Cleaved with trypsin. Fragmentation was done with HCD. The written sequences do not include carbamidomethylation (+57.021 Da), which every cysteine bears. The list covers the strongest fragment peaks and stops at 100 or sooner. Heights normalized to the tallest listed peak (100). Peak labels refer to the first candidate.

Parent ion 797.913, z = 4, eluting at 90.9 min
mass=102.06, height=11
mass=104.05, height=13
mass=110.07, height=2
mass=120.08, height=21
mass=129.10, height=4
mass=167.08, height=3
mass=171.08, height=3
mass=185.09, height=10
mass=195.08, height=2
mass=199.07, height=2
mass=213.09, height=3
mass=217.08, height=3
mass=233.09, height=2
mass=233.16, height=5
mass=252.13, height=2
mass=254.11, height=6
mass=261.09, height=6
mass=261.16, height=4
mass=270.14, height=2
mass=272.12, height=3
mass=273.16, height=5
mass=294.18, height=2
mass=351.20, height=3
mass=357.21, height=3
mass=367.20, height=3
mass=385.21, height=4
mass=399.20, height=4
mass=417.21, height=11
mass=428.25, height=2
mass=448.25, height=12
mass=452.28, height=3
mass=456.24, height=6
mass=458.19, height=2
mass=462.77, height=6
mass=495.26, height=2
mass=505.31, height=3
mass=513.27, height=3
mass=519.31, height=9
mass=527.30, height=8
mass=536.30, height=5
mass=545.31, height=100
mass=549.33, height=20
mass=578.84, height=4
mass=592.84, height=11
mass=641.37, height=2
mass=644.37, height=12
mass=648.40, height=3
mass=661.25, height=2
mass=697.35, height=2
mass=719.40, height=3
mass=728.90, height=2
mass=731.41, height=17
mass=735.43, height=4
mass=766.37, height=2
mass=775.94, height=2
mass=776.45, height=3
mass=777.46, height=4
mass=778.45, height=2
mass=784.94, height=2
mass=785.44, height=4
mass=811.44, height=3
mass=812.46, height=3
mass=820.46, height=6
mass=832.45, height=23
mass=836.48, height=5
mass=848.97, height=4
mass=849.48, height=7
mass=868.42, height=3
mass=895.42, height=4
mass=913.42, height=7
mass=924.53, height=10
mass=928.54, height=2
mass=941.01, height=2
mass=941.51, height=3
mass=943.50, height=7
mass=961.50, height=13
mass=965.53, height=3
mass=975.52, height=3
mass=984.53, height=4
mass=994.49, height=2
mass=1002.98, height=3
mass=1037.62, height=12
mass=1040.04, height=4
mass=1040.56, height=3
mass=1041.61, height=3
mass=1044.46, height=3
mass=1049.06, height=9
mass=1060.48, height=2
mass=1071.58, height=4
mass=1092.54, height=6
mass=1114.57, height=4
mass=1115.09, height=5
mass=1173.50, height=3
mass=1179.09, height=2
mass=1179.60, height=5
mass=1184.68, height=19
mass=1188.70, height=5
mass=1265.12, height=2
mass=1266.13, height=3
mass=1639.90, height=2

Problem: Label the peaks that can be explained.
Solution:
m/z 102.06: E immonium
m/z 104.05: M immonium
m/z 110.07: H immonium
m/z 120.08: F immonium
m/z 129.10: y1-H2O
m/z 167.08: internal PS-H2O
m/z 185.09: internal PS
m/z 199.07: internal SE-H2O
m/z 217.08: internal SE
m/z 233.09: internal EM-CO
m/z 233.16: internal LF-CO
m/z 252.13: internal PPG
m/z 254.11: internal PSS-H2O
m/z 261.09: internal EM
m/z 261.16: internal LF
m/z 272.12: internal PSS
m/z 273.16: y5²⁺
m/z 294.18: y2
m/z 351.20: y3
m/z 385.21: internal PSSL
m/z 399.20: internal PPGF
m/z 448.25: y4
m/z 456.24: internal PSSLA
m/z 462.77: b8²⁺
m/z 513.27: internal PSSLAG
m/z 519.31: b9²⁺
m/z 545.31: y5
m/z 592.84: b10²⁺
m/z 641.37: b11²⁺
m/z 644.37: y6
m/z 661.25: internal PSSEME
m/z 719.40: b13-H2O²⁺
m/z 731.41: y7
m/z 775.94: b14-H2O²⁺
m/z 776.45: b14-H2O²⁺ 13C
m/z 777.46: b7
m/z 784.94: b14²⁺
m/z 820.46: b15²⁺
m/z 832.45: y8
m/z 848.97: b16²⁺
m/z 924.53: b8
m/z 941.01: b18²⁺
m/z 941.51: b18²⁺ 13C
m/z 961.50: y9
m/z 975.52: b19-H2O²⁺
m/z 984.53: b19²⁺
m/z 1002.98: y20²⁺
m/z 1037.62: b9
m/z 1040.04: b20-H2O²⁺
m/z 1049.06: b20²⁺
m/z 1092.54: y10
m/z 1114.57: b21²⁺
m/z 1179.09: b22²⁺
m/z 1179.60: b22²⁺ 13C
m/z 1184.68: b10

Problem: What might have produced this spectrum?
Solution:
1) IKHGDLLFLFPSSLAGPSSEMETSVPPGFK (0.99)

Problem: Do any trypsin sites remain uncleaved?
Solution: The number of missed sites is 1: after K2.

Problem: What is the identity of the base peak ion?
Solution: The peak at m/z 545.31 belongs to y5, i.e. the last 5 residues (PPGFK), charge 1+.

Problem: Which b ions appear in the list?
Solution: b7, b8, b9, b10, b11, b14, b15, b16, b18, b19, b20, b21 and b22.

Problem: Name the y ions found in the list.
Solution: y2, y3, y4, y5, y6, y7, y8, y9, y10 and y20.